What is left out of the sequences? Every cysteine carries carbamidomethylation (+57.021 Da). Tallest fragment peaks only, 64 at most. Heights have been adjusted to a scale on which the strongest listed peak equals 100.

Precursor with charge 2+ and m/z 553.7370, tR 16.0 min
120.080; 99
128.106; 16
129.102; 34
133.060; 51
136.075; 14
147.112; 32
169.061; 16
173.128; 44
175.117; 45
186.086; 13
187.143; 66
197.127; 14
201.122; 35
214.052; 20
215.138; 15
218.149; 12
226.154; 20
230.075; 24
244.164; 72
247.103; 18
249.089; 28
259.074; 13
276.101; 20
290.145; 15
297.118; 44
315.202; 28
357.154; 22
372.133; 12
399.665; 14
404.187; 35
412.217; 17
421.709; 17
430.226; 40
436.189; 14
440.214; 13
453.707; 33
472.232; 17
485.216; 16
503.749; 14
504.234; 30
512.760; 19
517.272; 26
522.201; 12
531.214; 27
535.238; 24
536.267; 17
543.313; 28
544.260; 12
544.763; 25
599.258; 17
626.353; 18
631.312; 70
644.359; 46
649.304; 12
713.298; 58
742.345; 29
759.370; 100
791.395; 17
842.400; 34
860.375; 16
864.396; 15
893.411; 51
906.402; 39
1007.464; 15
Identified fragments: 133.060 y1 +N | 247.103 y2 +N | 372.133 b3 +HSM(ox) | 485.216 b4 +L | 599.258 b5 +N | 713.298 b6 +N | 357.154 b6^2+ | 860.375 b7 +F | 230.075 y2-NH3 | 649.304 b6-CH4SO | 120.080 immonium F
Proposed sequence: HSM(ox)LNNFNN (95%)
Mods: oxidation on M3
Elemental formula: C45H67N15O16S
Calculated mass: 1105.4611 Da
Error: -1.5 ppm
Intensity explained: 19%
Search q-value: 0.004
Protein match: Stress-induced protein 1 (sip-1, Q20363)
Residues: 29-37
Protein's organism: Caenorhabditis elegans
Precursor neutral mass: 1105.459 Da
Specificity: one end was not made by the enzyme

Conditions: Sample organism: Caenorhabditis elegans. The sample: material: embryos; treatment: heat stress (26 °C); extract: GFP-Trap immunoprecipitation. Protease for the digest: trypsin. The measurements used Orbitrap Exploris 480 as the mass spectrometer and HCD for fragmentation.